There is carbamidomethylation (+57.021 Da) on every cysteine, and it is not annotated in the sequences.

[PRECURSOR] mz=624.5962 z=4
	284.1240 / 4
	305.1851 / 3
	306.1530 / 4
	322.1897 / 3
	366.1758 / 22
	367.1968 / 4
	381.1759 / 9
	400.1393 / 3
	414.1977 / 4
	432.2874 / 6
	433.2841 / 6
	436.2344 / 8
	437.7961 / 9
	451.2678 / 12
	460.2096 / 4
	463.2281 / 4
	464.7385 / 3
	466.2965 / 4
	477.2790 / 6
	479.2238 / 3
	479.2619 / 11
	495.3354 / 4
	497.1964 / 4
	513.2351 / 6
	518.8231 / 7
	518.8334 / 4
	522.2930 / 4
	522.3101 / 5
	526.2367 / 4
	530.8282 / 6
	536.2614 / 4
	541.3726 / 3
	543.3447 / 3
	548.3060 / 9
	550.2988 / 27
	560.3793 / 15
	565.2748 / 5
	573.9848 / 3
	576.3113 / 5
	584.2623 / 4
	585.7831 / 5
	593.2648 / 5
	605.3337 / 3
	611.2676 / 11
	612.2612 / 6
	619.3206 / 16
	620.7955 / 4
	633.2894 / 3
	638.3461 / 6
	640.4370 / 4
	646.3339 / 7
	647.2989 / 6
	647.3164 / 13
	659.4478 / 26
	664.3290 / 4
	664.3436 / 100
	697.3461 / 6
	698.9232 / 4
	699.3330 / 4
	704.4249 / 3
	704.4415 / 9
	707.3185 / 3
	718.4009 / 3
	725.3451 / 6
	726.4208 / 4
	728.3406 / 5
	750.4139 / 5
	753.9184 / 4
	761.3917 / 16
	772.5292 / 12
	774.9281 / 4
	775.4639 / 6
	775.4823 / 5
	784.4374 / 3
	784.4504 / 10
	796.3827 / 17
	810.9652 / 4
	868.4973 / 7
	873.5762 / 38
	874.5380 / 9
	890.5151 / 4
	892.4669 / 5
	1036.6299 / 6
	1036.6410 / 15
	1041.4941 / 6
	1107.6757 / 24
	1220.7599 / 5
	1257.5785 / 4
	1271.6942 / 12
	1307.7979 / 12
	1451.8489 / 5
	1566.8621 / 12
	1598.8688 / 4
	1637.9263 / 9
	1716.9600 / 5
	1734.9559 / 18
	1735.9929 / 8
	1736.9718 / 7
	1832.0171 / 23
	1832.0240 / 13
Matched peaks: y4 = 432.2874, y5 = 560.3793, y6 = 659.4478, y7 = 772.5292, y8 = 873.5762, y9 = 1036.6410, y9++ = 518.8231, y10 = 1107.6757, y11 = 1220.7599, y12 = 1307.7979, y14 = 1451.8489, y14++ = 726.4208, y15 = 1566.8621, y16 = 1637.9263, y17 = 1734.9559, y18 = 1832.0171, b3 = 366.1758, b4 = 479.2619, b5 = 550.2988, b6 = 664.3436, b7 = 761.3917, y5-NH3 = 543.3447, y15-H2O++ = 774.9281, y17-H2O = 1716.9600, b6-H2O = 646.3339, b6-NH3 = 647.3164, b12-H2O++ = 585.7831, b13-H2O = 1257.5785, a4 = 451.2678, internal-PAD = 284.1240, internal-HIA = 322.1897, internal-PPAD = 381.1759
Ranked matches:
1) VQ(deam)HIANPPADGSSIAYTLVKVVSK	95%
Theoretical neutral mass: 2494.3431 Da
Mass error: +5.0 ppm
Bond coverage: 17 of 23
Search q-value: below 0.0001

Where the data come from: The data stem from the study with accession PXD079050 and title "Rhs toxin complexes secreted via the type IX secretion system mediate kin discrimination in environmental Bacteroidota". Sample source (organism): Chryseobacterium nematophagum. Recorded for this sample: material: culture supernatant (secreted proteins); genotype: wild type; time: overnight culture; extract: TCA precipitation. Digestion of the proteins employed trypsin. Measured on timsTOF HT.